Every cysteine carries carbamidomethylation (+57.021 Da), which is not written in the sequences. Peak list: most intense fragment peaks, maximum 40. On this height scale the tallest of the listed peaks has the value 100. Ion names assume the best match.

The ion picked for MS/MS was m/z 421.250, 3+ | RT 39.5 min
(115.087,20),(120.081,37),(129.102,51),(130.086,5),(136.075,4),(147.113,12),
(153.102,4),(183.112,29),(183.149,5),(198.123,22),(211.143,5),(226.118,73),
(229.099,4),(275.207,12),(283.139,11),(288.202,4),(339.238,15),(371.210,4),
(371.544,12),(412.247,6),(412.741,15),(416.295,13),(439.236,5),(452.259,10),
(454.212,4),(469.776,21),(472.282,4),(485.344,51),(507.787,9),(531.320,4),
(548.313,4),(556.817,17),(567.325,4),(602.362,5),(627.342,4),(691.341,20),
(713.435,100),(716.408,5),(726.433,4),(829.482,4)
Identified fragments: 147.113 = y1+, 275.207 = y2+, 485.344 = y4+, 713.435 = y6+, 469.776 = y8++, 129.102 = y1-H2O+, 130.086 = y1-NH3+, 412.741 = y7-NH3++, 183.112 = a2+, 339.238 = internal-PIK, 439.236 = internal-PMPI, 454.212 = internal-PQPM
Potential peptides:
  [Gln->pyro-Glu]-QVLPQPMPIKK	probable, 95%
Modifications: cyclisation to pyroglutamate on the N-terminus
Intensity explained: 50%
Bond coverage: 5 of 10
Protein: Rabphilin-3A (RPH3A, Q9Y2J0)
Organism: Homo sapiens
Neutral mass: 1260.728 Da
Residues whose order the peaks leave open: Q1-L3, P4-Q5, P6-M7, P8-I9

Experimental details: The sample derives from Homo sapiens. The proteins underwent trypsin digestion. Fragmentation used: HCD.